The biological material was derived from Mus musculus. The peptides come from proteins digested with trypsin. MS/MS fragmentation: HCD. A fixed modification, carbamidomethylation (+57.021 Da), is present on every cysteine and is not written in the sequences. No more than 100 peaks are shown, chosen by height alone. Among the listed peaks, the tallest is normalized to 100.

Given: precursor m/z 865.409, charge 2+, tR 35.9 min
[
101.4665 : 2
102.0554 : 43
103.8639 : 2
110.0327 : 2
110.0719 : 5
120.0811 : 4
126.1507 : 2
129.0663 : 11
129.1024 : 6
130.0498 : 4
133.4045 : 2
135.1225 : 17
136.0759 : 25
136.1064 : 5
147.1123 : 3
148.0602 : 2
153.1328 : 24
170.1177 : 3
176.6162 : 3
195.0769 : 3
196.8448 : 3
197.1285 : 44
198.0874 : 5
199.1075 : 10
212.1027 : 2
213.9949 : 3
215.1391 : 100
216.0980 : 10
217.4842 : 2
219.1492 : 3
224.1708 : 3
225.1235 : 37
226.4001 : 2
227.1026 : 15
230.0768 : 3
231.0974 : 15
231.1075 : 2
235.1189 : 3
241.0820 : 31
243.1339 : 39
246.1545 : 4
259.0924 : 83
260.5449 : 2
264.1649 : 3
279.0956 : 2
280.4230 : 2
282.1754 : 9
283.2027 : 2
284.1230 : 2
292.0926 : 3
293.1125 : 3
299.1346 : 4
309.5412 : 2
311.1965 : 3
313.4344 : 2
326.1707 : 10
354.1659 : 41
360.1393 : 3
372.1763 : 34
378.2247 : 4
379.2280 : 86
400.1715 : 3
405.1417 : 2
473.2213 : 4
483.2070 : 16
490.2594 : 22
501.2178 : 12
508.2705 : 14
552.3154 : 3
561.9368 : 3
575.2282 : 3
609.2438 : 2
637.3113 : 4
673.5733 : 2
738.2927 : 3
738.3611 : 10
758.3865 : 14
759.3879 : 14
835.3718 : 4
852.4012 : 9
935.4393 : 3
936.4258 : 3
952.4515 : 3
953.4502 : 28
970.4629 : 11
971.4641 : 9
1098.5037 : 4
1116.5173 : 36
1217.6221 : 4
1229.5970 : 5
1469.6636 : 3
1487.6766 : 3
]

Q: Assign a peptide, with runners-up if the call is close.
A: {"EIEELYTNTEEPEK[Label:13C(6)]": "very high, 99%"}

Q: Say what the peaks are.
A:
153.1328 → y1
282.1754 → y2
379.2280 → y3
508.2705 → y4
637.3113 → y5
738.3611 → y6
852.4012 → y7
953.4502 → y8
1116.5173 → y9
1229.5970 → y10
1487.6766 → y12
243.1339 → b2
372.1763 → b3
501.2178 → b4
135.1225 → y1-H2O
136.1064 → y1-NH3
264.1649 → y2-H2O
490.2594 → y4-H2O
835.3718 → y7-NH3
935.4393 → y8-H2O
936.4258 → y8-NH3
1098.5037 → y9-H2O
1469.6636 → y12-H2O
225.1235 → b2-H2O
354.1659 → b3-H2O
483.2070 → b4-H2O
102.0554 → a1
215.1391 → a2
473.2213 → a4
198.0874 → TN-H2O internal
199.1075 → EP-CO internal
216.0980 → TN internal
227.1026 → EP internal
231.0974 → TE internal
241.0820 → EE-H2O internal
259.0924 → EE internal
360.1393 → TEE internal
136.0759 → immonium Y

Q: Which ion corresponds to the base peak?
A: The ion a2 accounts for m/z 215.1391: the first 2 residues (EI), charge 1+, minus CO.